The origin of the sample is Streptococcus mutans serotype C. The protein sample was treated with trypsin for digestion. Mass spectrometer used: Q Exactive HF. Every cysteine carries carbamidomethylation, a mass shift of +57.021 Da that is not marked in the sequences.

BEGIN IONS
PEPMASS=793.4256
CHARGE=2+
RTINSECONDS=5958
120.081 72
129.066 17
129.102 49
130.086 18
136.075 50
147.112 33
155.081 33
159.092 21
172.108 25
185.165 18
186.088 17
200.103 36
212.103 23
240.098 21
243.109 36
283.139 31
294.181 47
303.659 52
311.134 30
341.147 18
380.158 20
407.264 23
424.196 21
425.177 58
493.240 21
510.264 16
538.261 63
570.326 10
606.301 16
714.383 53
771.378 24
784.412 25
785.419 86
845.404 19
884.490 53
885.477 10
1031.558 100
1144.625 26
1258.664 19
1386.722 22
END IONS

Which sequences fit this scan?
* QAGANIFVAGSYLFK: 0.99

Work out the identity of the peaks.
147.112  y1 +K
294.181  y2 +F
407.264  y3 +L
570.326  y4 +Y
714.383  y6 +GS
785.419  y7 +A
884.490  y8 +V
1031.558  y9 +F
1144.625  y10 +I
1258.664  y11 +N
1386.722  y13 +GA
200.103  b2 +QA
129.102  y1-H2O
130.086  y1-NH3
240.098  b3-NH3
311.134  b4-NH3
424.196  b5-H2O
425.177  b5-NH3
538.261  b6-NH3
172.108  a2
784.412  p-H2O^2+
129.066  int. AG
186.088  int. AN
243.109  int. GAN
120.081  imm. F
136.075  imm. Y

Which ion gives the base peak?
m/z 1031.558 is assigned as y9, that is, the last 9 residues (FVAGSYLFK), charge 1+.

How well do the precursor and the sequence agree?
The mass error is +4.2 ppm, as the calculated m/z is 793.4223.

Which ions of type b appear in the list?
b2.